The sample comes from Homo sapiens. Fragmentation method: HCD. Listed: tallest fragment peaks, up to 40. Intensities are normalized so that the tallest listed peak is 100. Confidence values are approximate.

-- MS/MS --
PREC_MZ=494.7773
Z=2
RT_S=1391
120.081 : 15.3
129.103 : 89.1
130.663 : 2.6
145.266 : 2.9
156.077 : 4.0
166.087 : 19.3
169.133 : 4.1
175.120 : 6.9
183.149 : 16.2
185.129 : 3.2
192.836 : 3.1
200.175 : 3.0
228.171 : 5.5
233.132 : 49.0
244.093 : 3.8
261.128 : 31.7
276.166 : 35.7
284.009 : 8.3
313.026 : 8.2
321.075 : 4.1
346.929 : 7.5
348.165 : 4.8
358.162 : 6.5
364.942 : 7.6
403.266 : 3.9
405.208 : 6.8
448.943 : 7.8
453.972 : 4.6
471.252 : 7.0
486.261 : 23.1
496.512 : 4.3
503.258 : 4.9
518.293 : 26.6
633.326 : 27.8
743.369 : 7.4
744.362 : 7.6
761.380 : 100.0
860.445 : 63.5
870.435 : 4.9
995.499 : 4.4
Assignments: y1 +R = 175.12, y2 +T = 276.17, y3 +E = 405.21, y4 +L = 518.29, y5 +D = 633.33, y6 +Q = 761.38, y7 +V = 860.45, b2 +KV = 228.17, b4 +QD = 471.25, y6-H2O = 743.37, a2 = 200.18, precursor-NH3++ = 486.26, internal QD = 244.09, internal DLE = 358.16
Potential peptides: {"KVQDLETR": "very strong, 99%"}
Modifications: none | Calculated monoisotopic mass: 987.5349 Da | Explained intensity: 50% | Bond coverage: 7 of 7 | Source protein: Homer protein homolog 3 (HOMER3, Q9NSC5) | Protein positions: 296-303 | Species: Homo sapiens | Neutral mass: 987.540 Da